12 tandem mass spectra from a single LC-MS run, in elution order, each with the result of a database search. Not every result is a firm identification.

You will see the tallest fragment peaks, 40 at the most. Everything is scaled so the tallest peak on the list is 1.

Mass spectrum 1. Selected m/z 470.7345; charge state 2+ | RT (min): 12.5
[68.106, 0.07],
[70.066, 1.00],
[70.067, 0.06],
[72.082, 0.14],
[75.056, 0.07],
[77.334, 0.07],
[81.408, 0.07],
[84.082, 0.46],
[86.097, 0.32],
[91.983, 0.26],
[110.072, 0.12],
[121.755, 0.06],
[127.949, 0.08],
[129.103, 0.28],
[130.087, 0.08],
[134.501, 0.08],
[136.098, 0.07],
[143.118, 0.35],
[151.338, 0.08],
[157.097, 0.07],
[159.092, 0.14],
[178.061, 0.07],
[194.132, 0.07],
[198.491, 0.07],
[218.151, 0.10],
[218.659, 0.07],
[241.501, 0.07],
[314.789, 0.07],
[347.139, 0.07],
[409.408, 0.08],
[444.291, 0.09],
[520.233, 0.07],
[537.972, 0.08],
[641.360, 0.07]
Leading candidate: unassigned
Observed mass: 939.454 Da

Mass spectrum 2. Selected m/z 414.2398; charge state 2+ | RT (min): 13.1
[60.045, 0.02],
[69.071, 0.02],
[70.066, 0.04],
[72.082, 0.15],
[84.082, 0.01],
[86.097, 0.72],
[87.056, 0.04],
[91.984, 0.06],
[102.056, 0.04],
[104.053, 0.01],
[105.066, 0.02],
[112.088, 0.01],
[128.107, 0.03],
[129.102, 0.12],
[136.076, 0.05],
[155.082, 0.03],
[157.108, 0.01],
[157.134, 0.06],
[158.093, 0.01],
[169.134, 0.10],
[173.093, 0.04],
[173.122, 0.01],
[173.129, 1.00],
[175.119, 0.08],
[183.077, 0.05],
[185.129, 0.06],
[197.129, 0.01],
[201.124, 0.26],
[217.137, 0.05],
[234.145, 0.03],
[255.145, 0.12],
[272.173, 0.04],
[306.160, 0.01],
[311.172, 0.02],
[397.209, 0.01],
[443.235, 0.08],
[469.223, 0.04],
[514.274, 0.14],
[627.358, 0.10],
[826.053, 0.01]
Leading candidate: SIIAGNPR
Certainty: 80%
Competing matches: none of these (20%)
Observed mass: 826.465 Da
Explained peaks: a2 at 173.13, Imm-L/I at 86.10, b2 at 201.12, y5 at 514.27, y2-NH3 at 255.15, y6 at 627.36, y4 at 443.24, y1 at 175.12, internal-IA at 185.13, internal-IA-CO at 157.13, y2 at 272.17, Imm-P at 70.07, Imm-N at 87.06, a1 at 60.05, Imm-R-NH3 at 112.09, y1-NH3 at 158.09, y1-H2O at 157.11

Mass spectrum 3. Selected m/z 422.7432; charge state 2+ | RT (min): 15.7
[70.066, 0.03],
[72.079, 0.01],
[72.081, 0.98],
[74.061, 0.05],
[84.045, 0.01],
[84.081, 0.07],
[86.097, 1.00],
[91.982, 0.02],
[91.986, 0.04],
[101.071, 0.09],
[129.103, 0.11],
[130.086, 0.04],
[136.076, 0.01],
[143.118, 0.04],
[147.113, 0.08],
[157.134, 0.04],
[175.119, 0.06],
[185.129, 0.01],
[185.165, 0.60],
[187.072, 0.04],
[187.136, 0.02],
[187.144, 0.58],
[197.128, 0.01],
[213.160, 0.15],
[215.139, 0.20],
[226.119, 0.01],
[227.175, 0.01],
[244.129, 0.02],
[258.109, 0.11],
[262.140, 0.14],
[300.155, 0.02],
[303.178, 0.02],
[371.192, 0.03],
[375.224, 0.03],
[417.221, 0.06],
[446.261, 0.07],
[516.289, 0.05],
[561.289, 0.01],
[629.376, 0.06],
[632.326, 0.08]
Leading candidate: VLADALDK
Certainty: 95%
Observed mass: 843.472 Da | Order taken from the database: V1-L2
Explained peaks: Imm-L/I at 86.10, Imm-V at 72.08, a2 at 185.17, b2 at 213.16, y2 at 262.14, internal-ADA at 258.11, y1-H2O at 129.10, y6 at 632.33, y1 at 147.11, y4 at 446.26, Imm-K-NH3 at 84.08, internal-AD at 187.07, internal-LA-CO at 157.13, y1-NH3 at 130.09, internal-LADA at 371.19, y3 at 375.22, internal-LAD at 300.16, y2-H2O at 244.13, internal-LA at 185.13, y5 at 561.29

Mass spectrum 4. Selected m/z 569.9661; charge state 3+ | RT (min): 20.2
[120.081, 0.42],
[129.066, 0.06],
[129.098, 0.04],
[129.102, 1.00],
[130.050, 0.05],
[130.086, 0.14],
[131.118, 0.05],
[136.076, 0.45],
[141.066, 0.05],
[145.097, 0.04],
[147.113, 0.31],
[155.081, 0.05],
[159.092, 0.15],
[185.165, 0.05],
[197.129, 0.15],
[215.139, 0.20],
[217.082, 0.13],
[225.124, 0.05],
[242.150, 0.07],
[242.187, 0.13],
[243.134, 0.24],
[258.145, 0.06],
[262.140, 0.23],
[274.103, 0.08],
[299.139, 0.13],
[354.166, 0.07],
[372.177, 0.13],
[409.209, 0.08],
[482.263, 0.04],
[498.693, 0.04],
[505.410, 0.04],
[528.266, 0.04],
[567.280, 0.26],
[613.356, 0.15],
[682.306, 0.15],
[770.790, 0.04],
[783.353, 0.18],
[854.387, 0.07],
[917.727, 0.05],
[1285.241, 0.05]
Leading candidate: LKELEIQATDGTFDK
Certainty: 99%
Observed mass: 1706.876 Da | Order taken from the database: L1-K2, E3-E5, I6-Q7, G11-T12
Explained peaks: y1-H2O at 129.10, Imm-F at 120.08, y1 at 147.11, y5 at 567.28, y2 at 262.14, y7 at 783.35, b5 at 613.36, y6 at 682.31, y1-NH3 at 130.09, b2 at 242.19, internal-ELE at 372.18, internal-TDG at 274.10, y3 at 409.21, y8 at 854.39, internal-ELE-H2O at 354.17

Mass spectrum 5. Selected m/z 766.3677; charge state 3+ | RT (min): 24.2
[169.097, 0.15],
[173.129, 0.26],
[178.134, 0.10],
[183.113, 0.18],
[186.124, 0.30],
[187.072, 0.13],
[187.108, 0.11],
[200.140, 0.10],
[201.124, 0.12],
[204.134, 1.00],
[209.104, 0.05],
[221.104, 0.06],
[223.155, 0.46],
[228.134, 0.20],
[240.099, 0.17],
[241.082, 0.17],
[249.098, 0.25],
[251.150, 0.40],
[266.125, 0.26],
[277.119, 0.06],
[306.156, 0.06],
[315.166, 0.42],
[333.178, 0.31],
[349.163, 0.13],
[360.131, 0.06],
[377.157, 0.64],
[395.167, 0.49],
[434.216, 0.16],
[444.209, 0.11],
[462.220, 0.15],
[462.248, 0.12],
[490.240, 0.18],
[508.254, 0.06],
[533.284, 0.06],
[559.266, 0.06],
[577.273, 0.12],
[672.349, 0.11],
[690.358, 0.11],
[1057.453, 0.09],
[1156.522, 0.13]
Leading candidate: EQHISIPAHQVDADFFEEGK
Certainty: 90%
Observed mass: 2296.081 Da | Order taken from the database: E1-H3, S5-Q10, D12-F16, G19-K20
Explained peaks: y2 at 204.13, b3-H2O at 377.16, b3 at 395.17, internal-HI-CO at 223.16, y3-H2O at 315.17, internal-HI at 251.15, y3 at 333.18, y2-H2O at 186.12, internal-QH at 266.13, internal-IS-CO at 173.13, internal-QV at 228.13, internal-IS-H2O at 183.11, b4-H2O at 490.24, b2-NH3 at 241.08, b2-H2O at 240.10, internal-PAHQ at 434.22, internal-PA at 169.10, y4 at 462.22, y10 at 1156.52, internal-DA at 187.07, internal-IS at 201.12, b5-H2O at 577.27, b6-H2O at 690.36, y4-H2O at 444.21, y2-NH3 at 187.11, internal-QV-CO at 200.14, y9 at 1057.45, b4 at 508.25, internal-PAH at 306.16, internal-PAHQV at 533.28, internal-FE at 277.12, internal-AH at 209.10

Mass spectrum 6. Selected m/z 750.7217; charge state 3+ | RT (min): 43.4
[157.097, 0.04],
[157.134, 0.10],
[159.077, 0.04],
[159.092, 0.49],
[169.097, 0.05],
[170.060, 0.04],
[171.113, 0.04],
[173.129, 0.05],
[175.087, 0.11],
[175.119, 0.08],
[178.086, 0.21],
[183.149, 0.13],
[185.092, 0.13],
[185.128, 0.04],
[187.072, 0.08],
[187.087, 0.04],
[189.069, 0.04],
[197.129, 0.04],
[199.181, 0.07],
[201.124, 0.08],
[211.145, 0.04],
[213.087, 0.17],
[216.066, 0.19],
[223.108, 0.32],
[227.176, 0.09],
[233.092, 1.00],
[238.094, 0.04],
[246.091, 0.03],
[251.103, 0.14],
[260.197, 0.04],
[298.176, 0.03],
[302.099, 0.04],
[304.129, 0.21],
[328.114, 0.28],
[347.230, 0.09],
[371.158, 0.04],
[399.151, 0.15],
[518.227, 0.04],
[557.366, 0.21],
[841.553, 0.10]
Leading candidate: YSAPDDAFWQDIGVKPISLK
Certainty: 90%
Observed mass: 2249.143 Da | Order taken from the database: Y1-S2, A3-I12, G13-K15, P16-I17, L19-K20
Explained peaks: b2-H2O at 233.09, Imm-W at 159.09, a2 at 223.11, internal-PDD at 328.11, b3-H2O at 304.13, y5 at 557.37, internal-PD at 213.09, internal-APDD at 399.15, b2 at 251.10, internal-PD-CO at 185.09, internal-PI-CO at 183.15, y8 at 841.55, y3 at 347.23, internal-IS at 201.12, internal-DA at 187.07, internal-IS-CO at 173.13, internal-AP at 169.10, internal-SA at 159.08, internal-DDA at 302.10, internal-SAPD at 371.16, internal-GV at 157.10, internal-IG at 171.11, internal-PI at 211.15, y2 at 260.20, internal-PIS at 298.18

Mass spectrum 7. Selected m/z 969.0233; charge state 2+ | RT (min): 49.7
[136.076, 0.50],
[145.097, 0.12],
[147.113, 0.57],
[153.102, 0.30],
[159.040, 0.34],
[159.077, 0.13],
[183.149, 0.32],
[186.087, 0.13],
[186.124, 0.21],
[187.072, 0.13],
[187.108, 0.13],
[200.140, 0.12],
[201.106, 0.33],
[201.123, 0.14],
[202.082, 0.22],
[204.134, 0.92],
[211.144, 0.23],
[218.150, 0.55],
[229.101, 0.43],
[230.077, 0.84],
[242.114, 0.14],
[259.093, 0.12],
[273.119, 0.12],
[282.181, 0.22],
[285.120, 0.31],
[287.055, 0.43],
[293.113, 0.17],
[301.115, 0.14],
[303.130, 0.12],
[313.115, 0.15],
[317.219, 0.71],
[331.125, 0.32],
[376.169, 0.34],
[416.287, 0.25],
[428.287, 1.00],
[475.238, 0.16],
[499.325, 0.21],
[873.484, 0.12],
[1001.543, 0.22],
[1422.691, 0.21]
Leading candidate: (-17.03)-QLLIDHGLQYEEVVLGK
Certainty: 90%
Observed mass: 1936.032 Da | Order taken from the database: Q1-L8, Y10-E12
Explained peaks: y2 at 204.13, y3 at 317.22, y1 at 147.11, Imm-Y at 136.08, y4 at 416.29, b9 at 1001.54, b12 at 1422.69, y2-H2O at 186.12, y2-NH3 at 187.11, b8 at 873.48

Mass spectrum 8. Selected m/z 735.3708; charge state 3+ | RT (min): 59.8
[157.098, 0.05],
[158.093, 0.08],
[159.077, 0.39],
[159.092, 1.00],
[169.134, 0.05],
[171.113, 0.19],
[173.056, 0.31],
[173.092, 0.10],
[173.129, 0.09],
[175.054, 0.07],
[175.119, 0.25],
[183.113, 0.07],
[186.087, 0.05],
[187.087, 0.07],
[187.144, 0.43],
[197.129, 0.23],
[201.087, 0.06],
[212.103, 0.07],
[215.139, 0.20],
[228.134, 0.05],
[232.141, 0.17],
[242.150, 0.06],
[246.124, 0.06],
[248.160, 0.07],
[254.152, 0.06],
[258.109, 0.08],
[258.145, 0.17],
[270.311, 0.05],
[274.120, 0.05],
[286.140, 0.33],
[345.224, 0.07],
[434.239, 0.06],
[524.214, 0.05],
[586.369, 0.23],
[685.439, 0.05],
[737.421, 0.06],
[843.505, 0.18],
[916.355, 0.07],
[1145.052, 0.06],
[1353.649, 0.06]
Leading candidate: unidentified
Observed mass: 2203.091 Da

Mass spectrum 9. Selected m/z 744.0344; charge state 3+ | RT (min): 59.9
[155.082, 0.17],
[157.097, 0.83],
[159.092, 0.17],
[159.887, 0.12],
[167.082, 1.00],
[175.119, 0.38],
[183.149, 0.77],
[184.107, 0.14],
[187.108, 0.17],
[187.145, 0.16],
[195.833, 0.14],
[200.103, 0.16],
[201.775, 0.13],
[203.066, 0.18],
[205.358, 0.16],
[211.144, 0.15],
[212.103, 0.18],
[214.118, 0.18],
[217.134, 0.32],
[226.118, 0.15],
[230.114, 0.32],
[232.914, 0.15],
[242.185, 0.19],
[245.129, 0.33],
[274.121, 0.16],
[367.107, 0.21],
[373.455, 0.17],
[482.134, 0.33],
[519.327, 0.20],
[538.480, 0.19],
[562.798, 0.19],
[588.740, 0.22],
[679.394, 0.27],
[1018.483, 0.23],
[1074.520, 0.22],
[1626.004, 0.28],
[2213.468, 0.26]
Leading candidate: unknown
Observed mass: 2229.081 Da

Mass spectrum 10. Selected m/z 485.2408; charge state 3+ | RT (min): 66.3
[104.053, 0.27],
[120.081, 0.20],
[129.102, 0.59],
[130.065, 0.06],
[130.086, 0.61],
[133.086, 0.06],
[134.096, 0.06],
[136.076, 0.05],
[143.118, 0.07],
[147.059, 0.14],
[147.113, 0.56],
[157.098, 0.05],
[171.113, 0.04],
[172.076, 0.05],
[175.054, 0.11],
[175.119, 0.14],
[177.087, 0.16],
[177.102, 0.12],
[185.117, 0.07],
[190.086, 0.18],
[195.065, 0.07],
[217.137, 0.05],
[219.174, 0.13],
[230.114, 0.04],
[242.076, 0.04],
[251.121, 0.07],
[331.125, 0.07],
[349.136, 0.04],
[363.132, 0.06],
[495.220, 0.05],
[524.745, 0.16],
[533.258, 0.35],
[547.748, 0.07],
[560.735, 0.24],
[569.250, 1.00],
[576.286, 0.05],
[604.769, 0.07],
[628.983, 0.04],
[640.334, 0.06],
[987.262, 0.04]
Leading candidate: no peptide assigned
Observed mass: 1452.701 Da

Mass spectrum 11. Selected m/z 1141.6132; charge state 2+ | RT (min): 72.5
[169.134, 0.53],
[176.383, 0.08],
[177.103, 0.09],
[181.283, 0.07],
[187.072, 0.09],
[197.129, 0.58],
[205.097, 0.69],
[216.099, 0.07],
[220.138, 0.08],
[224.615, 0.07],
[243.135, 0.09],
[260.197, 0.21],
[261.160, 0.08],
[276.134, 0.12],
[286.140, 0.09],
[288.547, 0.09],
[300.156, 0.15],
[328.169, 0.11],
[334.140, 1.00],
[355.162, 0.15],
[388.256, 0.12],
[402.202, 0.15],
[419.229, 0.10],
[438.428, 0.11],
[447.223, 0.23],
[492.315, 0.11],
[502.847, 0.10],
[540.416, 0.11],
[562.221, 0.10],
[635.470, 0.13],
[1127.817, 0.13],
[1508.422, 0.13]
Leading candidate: FGEIIDGLSQLQDFALFQLK
Certainty: 85%
Competing matches: none of these (15%)
Observed mass: 2281.212 Da | Order taken from the database: F1-G2, I5-F17, L19-K20
Explained peaks: b3 at 334.14, b2 at 205.10, b4 at 447.22, y2 at 260.20, internal-GEI at 300.16, y3 at 388.26, a4 at 419.23, internal-IDG at 286.14, a2 at 177.10

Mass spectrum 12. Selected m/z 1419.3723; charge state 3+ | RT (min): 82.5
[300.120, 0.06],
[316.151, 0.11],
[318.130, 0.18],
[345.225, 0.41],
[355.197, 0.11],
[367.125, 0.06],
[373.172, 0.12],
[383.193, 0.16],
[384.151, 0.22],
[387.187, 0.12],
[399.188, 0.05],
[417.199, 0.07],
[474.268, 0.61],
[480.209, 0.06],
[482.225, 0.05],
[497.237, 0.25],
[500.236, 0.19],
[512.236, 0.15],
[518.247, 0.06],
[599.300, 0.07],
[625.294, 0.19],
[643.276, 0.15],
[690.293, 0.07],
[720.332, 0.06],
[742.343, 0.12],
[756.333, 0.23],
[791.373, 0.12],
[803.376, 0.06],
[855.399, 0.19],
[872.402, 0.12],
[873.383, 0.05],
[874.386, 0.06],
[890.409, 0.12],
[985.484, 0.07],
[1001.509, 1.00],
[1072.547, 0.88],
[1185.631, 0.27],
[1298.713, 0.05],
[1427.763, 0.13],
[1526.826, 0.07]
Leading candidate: TTDVTGDISLPEGVEMVMPGDNIQMVVELIAPIAMDEGLR
Certainty: 90%
Observed mass: 4255.095 Da | Order taken from the database: T1-D3, G6-D7, L10-V26, P32-I33, M35-D36, G38-R40
Explained peaks: y9 at 1001.51, y10 at 1072.55, y4 at 474.27, y3 at 345.23, y11 at 1185.63, internal-PGDNI at 497.24, internal-PGDN at 384.15, b5-H2O at 500.24, internal-PGDNIQ at 625.29, b3 at 318.13, internal-PEGV at 383.19, internal-PEGVE at 512.24, internal-PEGVEM at 643.28, y13 at 1427.76, y7 at 791.37, y7-H2O^2 at 387.19, internal-DVTG at 373.17, b9-H2O at 872.40, b9 at 890.41, internal-TDV at 316.15, b4 at 417.20, b7 at 690.29, b10-H2O at 985.48, y14 at 1526.83, b8 at 803.38, y6 at 720.33, b5 at 518.25, b3-H2O at 300.12, b4-H2O at 399.19, y12 at 1298.71

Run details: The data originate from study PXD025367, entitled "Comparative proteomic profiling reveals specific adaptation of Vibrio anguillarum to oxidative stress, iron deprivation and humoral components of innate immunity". Derived from Vibrio anguillarum. The study examines how the fish pathogen Vibrio anguillarum adapts its proteome to conditions mimicking vibriosis: growth phase, oxidative stress, iron limitation and exposure to salmon serum (complement). Cell pellets and secretomes were profiled by label-free proteomics. Proteins were digested with trypsin. Mass spectrometer: Q Exactive. Fragmentation method: HCD.